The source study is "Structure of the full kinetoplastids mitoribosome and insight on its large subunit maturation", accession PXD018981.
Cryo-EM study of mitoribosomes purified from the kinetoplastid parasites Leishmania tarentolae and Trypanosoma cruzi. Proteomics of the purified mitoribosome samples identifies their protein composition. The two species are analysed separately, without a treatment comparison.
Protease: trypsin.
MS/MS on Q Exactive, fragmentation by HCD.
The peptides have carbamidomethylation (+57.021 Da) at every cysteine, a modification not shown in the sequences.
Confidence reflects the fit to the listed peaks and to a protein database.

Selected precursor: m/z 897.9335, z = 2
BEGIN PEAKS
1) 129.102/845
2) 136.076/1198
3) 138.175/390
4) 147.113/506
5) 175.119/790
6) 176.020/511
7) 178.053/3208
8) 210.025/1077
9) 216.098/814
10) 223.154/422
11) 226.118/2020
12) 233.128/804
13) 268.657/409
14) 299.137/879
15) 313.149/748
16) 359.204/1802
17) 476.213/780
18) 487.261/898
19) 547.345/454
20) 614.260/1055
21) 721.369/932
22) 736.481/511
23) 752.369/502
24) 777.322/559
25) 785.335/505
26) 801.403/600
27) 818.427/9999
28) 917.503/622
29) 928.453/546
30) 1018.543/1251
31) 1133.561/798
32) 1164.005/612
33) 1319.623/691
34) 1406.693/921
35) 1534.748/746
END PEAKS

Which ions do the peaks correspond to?
175.119 (y1+), 359.204 (y3+), 487.261 (y4+), 721.369 (y6+), 818.427 (y7+), 917.503 (y8+), 1018.543 (y9+), 1133.561 (y10+), 1319.623 (y11+), 1406.693 (y12+), 1534.748 (y13+), 476.213 (b4+), 777.322 (b6+), 801.403 (y7-NH3+), 233.128 (a2+), 216.098 (int QS), 226.118 (int PQ), 313.149 (int PQS), 614.260 (int PQSWD), 136.076 (Imm-Y)

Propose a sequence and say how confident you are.
* YPQSWDTVPPHQPSR, 99%

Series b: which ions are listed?
b4 and b6.

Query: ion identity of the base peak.
The signal at m/z 818.427 corresponds to y7+, namely the last 7 residues (PPHQPSR), charge 1+.

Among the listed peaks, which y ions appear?
y1, y3, y4, y6, y7, y8, y9, y10, y11, y12 and y13.

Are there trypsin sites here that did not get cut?
No site was missed.